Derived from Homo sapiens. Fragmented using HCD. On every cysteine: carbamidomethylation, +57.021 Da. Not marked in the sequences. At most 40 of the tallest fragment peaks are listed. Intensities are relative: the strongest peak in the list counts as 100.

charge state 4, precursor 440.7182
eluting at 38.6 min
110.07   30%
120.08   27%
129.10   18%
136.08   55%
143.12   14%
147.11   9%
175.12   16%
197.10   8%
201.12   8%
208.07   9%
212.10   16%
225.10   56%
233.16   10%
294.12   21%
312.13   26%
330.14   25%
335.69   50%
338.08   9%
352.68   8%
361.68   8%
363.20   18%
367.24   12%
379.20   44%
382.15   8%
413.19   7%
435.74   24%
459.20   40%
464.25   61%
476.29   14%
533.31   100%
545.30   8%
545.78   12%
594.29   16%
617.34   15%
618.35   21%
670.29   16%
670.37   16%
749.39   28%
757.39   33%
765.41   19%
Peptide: SHSFPNYGLSHGLTSR, probability 99%
Mass error: -0.0 ppm; Matched intensity: 74%; Bonds covered: 12 of 15; Observed mass: 1758.844 Da; Order taken from the database: S1-H2, P5-N6, T14-S15
Marked peaks:
y1+	175.12
y3+	363.20
y4+	476.29
y5+	533.31
y6+	670.37
y6++	335.69
y7+	757.39
y7++	379.20
y8++	435.74
y9++	464.25
y10++	545.78
b2+	225.10
b3+	312.13
b4+	459.20
y11-NH3++	594.29
b3-H2O+	294.12
a2+	197.10
internal LS	201.12
internal PN	212.10
H immonium	110.07
F immonium	120.08
Y immonium	136.08